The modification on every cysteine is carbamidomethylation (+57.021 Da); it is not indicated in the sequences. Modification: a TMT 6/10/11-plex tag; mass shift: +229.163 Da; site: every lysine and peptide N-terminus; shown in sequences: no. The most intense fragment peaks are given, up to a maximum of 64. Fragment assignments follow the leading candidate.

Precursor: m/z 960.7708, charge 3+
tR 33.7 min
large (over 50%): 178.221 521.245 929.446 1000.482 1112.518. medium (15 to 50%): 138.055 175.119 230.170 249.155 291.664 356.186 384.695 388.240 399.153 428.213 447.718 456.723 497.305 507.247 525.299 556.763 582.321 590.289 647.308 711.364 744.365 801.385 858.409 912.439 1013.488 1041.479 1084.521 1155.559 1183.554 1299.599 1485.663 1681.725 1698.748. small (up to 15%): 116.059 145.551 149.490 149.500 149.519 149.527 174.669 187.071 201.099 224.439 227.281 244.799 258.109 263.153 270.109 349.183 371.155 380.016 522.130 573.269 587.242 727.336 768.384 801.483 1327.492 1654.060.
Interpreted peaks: 175.119 y1 +R, 349.183 y3 +SS, 590.289 y6 +PGS, 647.308 y7 +G, 744.365 y8 +P, 801.385 y9 +G, 858.409 y10 +G, 929.446 y11 +A, 1000.482 y12 +A, 1299.599 y15 +GNQ, 1485.663 y17 +GE, 388.240 b2 +AS, 525.299 b3 +H, 263.153 b3(2+), 582.321 b4 +G, 291.664 b4(2+), 711.364 b5 +E, 356.186 b5(2+), 768.384 b6 +G, 384.695 b6(2+), 428.213 b7(2+) +S, 912.439 b8 +G, 456.723 b8(2+), 1041.479 b9 +E, 521.245 b9(2+), 1112.518 b10 +A, 556.763 b10(2+), 1183.554 b11 +A, 573.269 y6-NH3, 727.336 y8-NH3, 447.718 b8-H2O(2+), 497.305 a3, 1013.488 a9, 1084.521 a10, 1155.559 a11, 187.071 GE internal, 258.109 GEA internal, 270.109 PDG internal, 399.153 PDGE internal, 230.170 whole tag
Call: ASHGEGSGEAAPDGEGNQAAGGPGPGSSSR (99%)
Formula: C111[13C]4H179N38[15N]O48; Calculated mass: 2879.2869 Da; Precursor mass error: +1.3 ppm; Explained intensity: 71%; Source protein: Flt3-interacting zinc finger protein 1 (Fiz1, Q9WTJ4); Precursor neutral mass: 2879.291 Da; Residues the ladder does not order: A1-S2, P12-D13, G14-E15, G16-Q18, P25-S27

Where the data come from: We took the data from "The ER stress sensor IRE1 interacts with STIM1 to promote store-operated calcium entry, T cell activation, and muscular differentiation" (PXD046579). Sample source (organism): Mus musculus. The sample: strain: mouse embryonic fibroblasts; material: cells; medium: 25 mM glucose medium; extract: Fe-NTA phosphopeptide enrichment; mixed genotypes: IRE1 knockout and IRE1 knockout with IRE1-HA re-expression. The sample was digested using trypsin. For these measurements the instrument was Orbitrap Fusion Lumos and fragmentation was done by HCD.